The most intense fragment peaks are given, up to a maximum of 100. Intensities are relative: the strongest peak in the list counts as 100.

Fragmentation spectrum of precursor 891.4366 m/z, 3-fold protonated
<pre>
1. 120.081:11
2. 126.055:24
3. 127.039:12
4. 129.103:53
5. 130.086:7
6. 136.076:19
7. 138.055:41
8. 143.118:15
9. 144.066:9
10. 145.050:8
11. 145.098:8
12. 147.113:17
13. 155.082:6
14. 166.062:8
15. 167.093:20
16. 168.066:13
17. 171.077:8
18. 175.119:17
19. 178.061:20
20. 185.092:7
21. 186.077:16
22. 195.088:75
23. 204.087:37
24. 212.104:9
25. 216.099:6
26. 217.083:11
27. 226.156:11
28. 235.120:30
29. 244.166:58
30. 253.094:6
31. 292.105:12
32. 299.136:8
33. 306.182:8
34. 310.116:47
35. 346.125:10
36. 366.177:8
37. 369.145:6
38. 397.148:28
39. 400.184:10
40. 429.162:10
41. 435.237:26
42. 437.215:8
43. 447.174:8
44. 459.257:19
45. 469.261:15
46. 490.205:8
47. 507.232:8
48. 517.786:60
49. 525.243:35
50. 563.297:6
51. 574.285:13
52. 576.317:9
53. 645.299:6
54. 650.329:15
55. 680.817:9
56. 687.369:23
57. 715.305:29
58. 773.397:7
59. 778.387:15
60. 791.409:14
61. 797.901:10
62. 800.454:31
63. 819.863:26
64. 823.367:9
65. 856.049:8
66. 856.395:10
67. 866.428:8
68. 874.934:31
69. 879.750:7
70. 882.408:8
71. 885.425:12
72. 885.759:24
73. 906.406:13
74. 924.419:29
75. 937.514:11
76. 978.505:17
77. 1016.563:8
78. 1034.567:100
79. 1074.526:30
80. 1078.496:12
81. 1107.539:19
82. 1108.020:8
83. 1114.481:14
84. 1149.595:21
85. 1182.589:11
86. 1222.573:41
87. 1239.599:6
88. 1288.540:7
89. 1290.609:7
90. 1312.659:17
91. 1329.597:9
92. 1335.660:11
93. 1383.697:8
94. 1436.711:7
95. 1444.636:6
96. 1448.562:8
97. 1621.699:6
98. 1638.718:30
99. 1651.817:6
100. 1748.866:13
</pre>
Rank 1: GHDSKPSNTPGPNAYDPHLLDNTPK (0.99)
Modifications: none; Formula: C115H174N34O40; Precursor mass error: +9.5 ppm; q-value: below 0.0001
Peaks accounted for: 1034.567 [y9+] | 195.088 [b2+] | 517.786 [y9++] | 244.166 [y2+] | 129.103 [y1-H2O+] | 310.116 [b3+] | 525.243 [b5+] | 800.454 [y7+] | 874.934 [y16++] | 1074.526 [y20++] | 235.120 [internal PH] | 1638.718 [b16+] | 924.419 [b9+] | 397.148 [b4+] | 819.863 [b16++] | 885.759 [prec-NH3+++] | 687.369 [y6+] | 1149.595 [y10+] | 167.093 [a2+] | 459.257 [y4+] | 136.076 [Imm-Y] | 1312.659 [y11+] | 147.113 [y1+] | 469.261 [y8++] | 906.406 [b9-H2O+] | 1748.866 [y16+] | 574.285 [y5+] | 885.425 [prec-H2O+++] | 1078.496 [b11+] | 292.105 [b3-H2O+] | 226.156 [y2-H2O+] | 937.514 [y8+] | 797.901 [y14++] | 400.184 [internal PSNT] | 576.317 [internal PHLLD] | 680.817 [b14++] | 823.367 [b8+] | 212.104 [internal PN] | 1016.563 [y9-H2O+] | 437.215 [internal PGPNA] | 299.136 [internal PSN] | 507.232 [b5-H2O+] | 1383.697 [y12+] | 866.428 [y16-NH3++] | 366.177 [internal PGPN] | 185.092 [internal PS] | 130.086 [y1-NH3+] | 1621.699 [b16-NH3+] | 645.299 [b13++] | 1239.599 [y23++] | 1651.817 [y15+] | 253.094 [internal HD] | 155.082 [internal PG] | 216.099 [internal NT]
Probable second peptide in the scan: TDETIDESIQSQPYR [z=2] - 175.119 [y1+] | 217.083 [b2+] | 346.125 [b3+] | 435.237 [y3+] | 447.174 [b4+] | 563.297 [y4+] | 650.329 [y5+] | 778.387 [y6+] | 978.505 [y8+] | 1107.539 [y9+] | 1222.573 [y10+] | 1335.660 [y11+] | 1436.711 [y12+]

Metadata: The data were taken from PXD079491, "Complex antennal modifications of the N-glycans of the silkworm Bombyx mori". Sample origin: Bombyx mori. Conditions of this sample: extract: HILIC glycopeptide enrichment, trypsin in-solution digest. Cleaved with trypsin. MS2 spectra: HCD, acquired on Q Exactive HF.